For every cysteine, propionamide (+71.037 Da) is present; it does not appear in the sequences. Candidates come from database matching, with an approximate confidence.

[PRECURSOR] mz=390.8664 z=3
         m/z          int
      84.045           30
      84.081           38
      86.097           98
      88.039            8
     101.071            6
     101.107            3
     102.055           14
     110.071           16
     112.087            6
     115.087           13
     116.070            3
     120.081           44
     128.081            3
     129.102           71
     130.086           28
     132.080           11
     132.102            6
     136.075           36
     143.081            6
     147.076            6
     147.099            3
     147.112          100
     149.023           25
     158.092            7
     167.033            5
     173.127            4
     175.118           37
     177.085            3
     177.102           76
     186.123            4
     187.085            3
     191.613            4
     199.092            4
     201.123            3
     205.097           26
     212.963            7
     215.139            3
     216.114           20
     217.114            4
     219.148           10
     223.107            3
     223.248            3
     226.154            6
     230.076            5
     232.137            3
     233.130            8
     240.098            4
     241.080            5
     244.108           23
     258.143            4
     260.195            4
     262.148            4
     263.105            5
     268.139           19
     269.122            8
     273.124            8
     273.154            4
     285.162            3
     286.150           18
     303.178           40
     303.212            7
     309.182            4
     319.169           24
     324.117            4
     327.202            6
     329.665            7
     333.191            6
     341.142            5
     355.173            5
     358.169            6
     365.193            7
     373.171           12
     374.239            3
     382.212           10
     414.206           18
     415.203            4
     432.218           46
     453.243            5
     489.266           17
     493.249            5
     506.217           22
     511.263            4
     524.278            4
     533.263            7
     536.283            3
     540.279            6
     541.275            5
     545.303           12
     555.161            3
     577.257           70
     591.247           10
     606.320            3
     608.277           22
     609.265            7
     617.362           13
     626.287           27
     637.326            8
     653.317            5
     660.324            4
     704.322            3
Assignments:
ion	m/z
immonium E-H2O	84.05
immonium L/I	86.10
immonium D	88.04
immonium Q	101.07
a1	102.06
immonium R-NH3	112.09
y1-NH3	158.09
y1	175.12
b2-H2O	268.14
b2-NH3	269.12
y4++	273.15
b2	286.15
y2	303.18
PQD internal	341.14
b3-H2O	365.19
y3-H2O	414.21
y3	432.22
b4-H2O	493.25
b4	511.26
y4	545.30
b5-H2O	608.28
b5-NH3	609.27
b5	626.29
y5	660.32
Top hit: ERPQDLEQR - 99%
PTMs: none; Molecular formula: C47H79N17O18; Monoisotopic mass: 1169.5789 Da; Matched intensity: 32%; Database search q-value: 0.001; Source protein: RAC-alpha serine/threonine-protein kinase (AKT1, Q01314); Position in protein: 40-48; Taxon: Bos taurus; Order not fixed by the main ion series: E1-R2, P3-Q4

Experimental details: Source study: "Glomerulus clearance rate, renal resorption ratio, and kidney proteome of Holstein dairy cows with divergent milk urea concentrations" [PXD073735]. Species: Bos taurus. Experimental condition: strain: German Holstein; material: kidney cortex and medulla; medium: total mixed ration, 15% crude protein. Cleavage enzyme: trypsin. Mass spectrometer used: Q Exactive HF.